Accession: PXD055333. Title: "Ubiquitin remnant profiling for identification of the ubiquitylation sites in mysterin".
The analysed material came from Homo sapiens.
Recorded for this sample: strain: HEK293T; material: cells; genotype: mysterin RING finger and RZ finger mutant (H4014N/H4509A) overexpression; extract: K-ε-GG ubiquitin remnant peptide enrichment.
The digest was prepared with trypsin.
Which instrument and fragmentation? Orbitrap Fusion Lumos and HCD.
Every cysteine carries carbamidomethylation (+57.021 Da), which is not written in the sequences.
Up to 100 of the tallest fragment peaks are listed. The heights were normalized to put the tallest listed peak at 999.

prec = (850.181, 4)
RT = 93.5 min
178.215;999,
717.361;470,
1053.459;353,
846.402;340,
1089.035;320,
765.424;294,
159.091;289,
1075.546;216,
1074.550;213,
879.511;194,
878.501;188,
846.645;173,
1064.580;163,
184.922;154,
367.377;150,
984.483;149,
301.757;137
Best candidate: ITHPVYSLYFPEEKQEWWWLYIADRK (tentative)
Measured neutral mass: 3396.695 Da
What each peak is: y16^2+ 1089.035 | y6 765.424 | imm W 159.091 | b9 isotope 1075.546 | b9 1074.550 | y7 isotope 879.511 | y7 878.501 | y8 1064.580